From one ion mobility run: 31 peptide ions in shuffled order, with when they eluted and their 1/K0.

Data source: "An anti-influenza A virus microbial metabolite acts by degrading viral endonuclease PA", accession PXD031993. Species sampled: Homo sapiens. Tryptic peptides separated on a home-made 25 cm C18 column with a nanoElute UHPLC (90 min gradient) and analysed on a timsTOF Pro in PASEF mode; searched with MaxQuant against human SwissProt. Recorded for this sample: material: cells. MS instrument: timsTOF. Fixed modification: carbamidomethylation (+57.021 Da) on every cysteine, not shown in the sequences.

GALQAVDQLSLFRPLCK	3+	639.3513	70.8	0.916
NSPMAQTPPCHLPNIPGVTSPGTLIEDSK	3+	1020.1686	65.9	1.052
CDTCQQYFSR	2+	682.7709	19.4	0.965
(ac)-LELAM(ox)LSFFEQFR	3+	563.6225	74.5	0.828
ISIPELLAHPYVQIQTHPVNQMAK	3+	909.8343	69.4	1.144
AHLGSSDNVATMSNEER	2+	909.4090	15.2	1.109
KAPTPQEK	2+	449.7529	2.3	0.789
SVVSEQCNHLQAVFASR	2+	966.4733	41.9	1.174
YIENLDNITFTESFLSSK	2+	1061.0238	78.7	1.218
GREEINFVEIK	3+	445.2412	38.1	0.801
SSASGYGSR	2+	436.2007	7.0	0.779
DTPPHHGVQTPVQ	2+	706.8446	11.7	0.997
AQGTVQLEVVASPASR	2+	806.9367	39.7	1.029
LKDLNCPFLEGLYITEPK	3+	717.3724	72.2	0.935
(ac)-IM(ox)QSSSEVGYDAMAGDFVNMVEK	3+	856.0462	64.5	0.985
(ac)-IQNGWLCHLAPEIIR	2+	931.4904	68.9	1.236
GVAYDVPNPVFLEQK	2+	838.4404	61.9	1.036
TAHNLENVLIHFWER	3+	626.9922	69.3	0.902
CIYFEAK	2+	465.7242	28.7	0.847
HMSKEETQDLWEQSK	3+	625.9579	18.2	0.887
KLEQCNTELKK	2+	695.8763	7.2	0.998
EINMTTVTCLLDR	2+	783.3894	71.4	1.067
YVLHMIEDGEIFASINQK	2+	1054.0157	68.8	1.224
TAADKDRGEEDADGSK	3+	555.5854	3.5	0.790
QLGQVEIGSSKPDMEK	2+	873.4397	26.7	1.147
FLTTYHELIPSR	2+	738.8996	45.4	1.048
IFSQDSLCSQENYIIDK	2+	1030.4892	52.5	1.198
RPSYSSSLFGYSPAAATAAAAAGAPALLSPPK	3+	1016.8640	76.1	1.060
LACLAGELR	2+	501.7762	34.3	0.872
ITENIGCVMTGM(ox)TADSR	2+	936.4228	38.3	1.119
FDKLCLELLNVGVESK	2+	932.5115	67.6	1.158